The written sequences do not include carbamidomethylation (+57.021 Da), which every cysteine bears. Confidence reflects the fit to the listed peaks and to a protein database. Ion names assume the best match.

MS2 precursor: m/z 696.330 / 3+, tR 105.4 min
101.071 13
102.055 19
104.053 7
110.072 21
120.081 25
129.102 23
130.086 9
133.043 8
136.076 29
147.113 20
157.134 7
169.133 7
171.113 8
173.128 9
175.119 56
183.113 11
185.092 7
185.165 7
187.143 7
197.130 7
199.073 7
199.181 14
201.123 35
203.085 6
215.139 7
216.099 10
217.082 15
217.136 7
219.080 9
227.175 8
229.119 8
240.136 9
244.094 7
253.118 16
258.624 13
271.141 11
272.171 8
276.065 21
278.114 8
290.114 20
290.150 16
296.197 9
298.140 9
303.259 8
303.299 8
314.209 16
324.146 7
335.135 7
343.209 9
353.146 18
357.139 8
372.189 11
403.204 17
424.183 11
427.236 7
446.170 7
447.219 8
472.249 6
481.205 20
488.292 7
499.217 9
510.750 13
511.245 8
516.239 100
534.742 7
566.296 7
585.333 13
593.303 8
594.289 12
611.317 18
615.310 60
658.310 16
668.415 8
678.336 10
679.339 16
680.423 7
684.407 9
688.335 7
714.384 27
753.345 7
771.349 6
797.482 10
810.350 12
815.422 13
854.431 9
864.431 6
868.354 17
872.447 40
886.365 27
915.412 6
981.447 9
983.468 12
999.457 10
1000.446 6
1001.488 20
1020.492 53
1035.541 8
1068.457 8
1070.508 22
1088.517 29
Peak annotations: 101.07 = a1, 102.06 = imm(E), 133.04 = imm(C(cam)), 169.13 = int VP-CO, 171.11 = int GL, 173.13 = int IS-CO, 175.12 = y1, 183.11 = int IS-H2O, 185.09 = int PS, 197.13 = int VP, 199.07 = int SE-H2O, 201.12 = int IS, 216.10 = int SGA, 217.08 = int SE, 229.12 = int DI, 258.62 = y4++, 276.07 = int CD, 290.15 = y2, 296.20 = int VVP, 353.15 = b4-NH3, 424.18 = b5-NH3, 446.17 = int GLCD, 481.21 = b6-NH3, 499.22 = y4-NH3, 516.24 = y4, 593.30 = b7-H2O, 594.29 = b7-NH3, 611.32 = b7, 615.31 = y5, 714.38 = y6, 753.35 = b8-H2O, 771.35 = b8, 815.42 = y7, 854.43 = y8-H2O, 868.35 = b9-H2O, 872.45 = y8, 886.37 = b9, 981.45 = b10-H2O, 983.47 = y9-H2O, 999.46 = b10, 1001.49 = y9, 1068.46 = b11-H2O, 1070.51 = y10-H2O, 1088.52 = y10
Likeliest peptide: QPSGAGLCDISEGTVVPEDR (99%)
PTMs: only the fixed ones
Formula: C85H139N25O34S
Calculated monoisotopic mass: 2085.9637 Da
Cleavages seen: 12 of 19
Protein: Syntaxin-binding protein 5 (STXBP5, Q5T5C0)
Precursor neutral mass: 2085.968 Da

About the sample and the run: Taxonomy: Homo sapiens. The sample: material: brain tissue; clinical group: idiopathic Parkinson's disease. Protein cleavage by trypsin. Run on Q Exactive HF, fragmented with HCD.